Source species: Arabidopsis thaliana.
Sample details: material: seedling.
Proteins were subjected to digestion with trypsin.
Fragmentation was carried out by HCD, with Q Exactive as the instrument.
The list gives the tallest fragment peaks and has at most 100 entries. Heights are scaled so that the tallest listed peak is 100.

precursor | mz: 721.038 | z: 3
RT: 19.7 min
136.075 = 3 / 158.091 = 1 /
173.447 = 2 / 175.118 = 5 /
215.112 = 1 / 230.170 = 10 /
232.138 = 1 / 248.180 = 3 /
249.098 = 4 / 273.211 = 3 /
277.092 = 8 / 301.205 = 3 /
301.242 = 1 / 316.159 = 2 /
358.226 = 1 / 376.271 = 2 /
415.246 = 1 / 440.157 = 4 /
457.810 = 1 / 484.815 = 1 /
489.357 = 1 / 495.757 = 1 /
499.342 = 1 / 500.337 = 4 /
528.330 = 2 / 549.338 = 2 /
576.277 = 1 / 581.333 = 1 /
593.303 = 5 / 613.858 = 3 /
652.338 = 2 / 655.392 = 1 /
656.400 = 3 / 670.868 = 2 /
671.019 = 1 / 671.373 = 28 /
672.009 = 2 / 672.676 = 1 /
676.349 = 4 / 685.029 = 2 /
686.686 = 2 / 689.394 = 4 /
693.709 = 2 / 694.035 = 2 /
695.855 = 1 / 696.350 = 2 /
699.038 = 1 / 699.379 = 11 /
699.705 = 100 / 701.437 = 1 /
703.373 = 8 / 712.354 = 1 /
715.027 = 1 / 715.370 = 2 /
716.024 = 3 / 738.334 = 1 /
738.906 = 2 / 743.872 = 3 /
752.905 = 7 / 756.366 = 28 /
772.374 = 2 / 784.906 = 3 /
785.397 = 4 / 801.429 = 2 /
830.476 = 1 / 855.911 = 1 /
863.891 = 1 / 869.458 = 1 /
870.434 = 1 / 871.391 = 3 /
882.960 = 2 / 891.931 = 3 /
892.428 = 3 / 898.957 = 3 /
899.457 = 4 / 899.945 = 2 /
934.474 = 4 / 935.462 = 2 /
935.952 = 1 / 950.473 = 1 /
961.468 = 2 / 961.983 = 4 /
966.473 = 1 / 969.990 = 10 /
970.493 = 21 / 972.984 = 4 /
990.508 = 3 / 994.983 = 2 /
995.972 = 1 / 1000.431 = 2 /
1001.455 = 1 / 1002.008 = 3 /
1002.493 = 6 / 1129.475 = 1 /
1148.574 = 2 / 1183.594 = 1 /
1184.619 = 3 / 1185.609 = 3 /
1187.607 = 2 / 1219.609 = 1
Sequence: (tmt)-AGGLM(ox)K(tmt)EEDYPYTGR
Match confidence: very strong, 99%
Chemical formula: C89[13C]8H151N21[15N]2O30S; Explained intensity: 46%; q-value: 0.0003; Precursor neutral mass: 2160.092 Da
Peak assignments: 136.075 Y immonium, 158.091 y1-NH3, 175.118 y1, 215.112 y2-NH3, 230.170 intact tag, 232.138 y2, 273.211 a1, 301.205 b1, 316.159 y3-NH3, 358.226 b2, 415.246 b3, 500.337 a4, 528.330 b4, 576.277 y5-NH3, 581.333 b7++, 593.303 y5, 699.705 precursor-CH4SO+++, 703.373 b9++, 715.027 precursor-H2O+++, 715.370 precursor-NH3+++, 743.872 y10++, 756.366 y6, 784.906 b10++, 871.391 y7, 1000.431 y8, 1129.475 y9